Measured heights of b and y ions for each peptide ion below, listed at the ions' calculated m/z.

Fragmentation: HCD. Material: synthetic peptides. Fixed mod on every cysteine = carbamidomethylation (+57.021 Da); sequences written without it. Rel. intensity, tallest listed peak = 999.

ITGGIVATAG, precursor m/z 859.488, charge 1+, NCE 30
215.139	110	b2
248.124	110	y3
272.160	110	b3
319.161	30	y4
329.182	999	b4
418.230	90	y5
442.266	420	b5
541.334	220	b6
612.372	120	b7
713.419	60	b8
784.456	30	b9

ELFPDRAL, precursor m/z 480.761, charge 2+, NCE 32
132.102	20	y1
243.134	160	b2
286.164	320	y5++
359.240	100	y3
359.698	60	y6++
474.267	120	y4
571.320	999	y5
718.388	330	y6

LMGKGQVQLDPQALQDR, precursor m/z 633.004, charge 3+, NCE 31
175.119	70	y1
245.132	60	b2
290.146	20	y2
414.222	430	y7++
418.204	80	y3
421.731	50	b8++
531.289	130	y4
535.787	30	b10++
602.326	260	y5
615.328	60	b6
714.397	140	b7
730.384	120	y6
826.939	110	y15++
827.437	999	y7
842.455	100	b8
892.460	40	y16++
942.464	160	y8
955.539	20	b9
1055.548	100	y9
1070.566	140	b10
1183.607	10	y10

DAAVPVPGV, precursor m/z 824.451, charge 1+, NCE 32
187.071	60	b2
258.108	430	b3
272.160	999	y3
357.177	140	b4
371.229	10	y4
454.230	140	b5
468.282	90	y5
553.298	20	b6

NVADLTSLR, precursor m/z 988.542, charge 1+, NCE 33
175.119	340	y1
214.119	170	b2
285.156	60	b3
288.203	60	y2
375.235	40	y3
400.183	240	b4
476.283	50	y4
513.267	80	b5
589.367	999	y5
614.314	60	b6
701.346	30	b7
704.394	70	y6
775.431	20	y7
874.499	20	y8

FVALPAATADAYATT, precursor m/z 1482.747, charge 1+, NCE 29
221.113	20	y2
247.144	250	b2
318.181	999	b3
431.265	300	b4
455.214	10	y4
528.318	70	b5
599.355	170	b6
670.392	340	b7
712.315	30	y7
771.440	260	b8
813.362	50	y8
842.477	150	b9
884.400	40	y9
957.504	220	b10
1028.541	440	b11
1052.490	729	y11
1165.573	100	y12
1191.604	190	b12
1262.642	110	b13
1363.689	30	b14

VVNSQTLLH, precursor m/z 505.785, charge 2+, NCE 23
156.077	100	y1
199.144	460	b2
269.161	40	y2
313.187	80	b3
382.245	30	y3
400.219	20	b4
406.717	110	y7++
456.251	90	y8++
483.293	90	y4
528.278	10	b5
611.351	60	y5
698.383	190	y6
812.426	999	y7
911.495	80	y8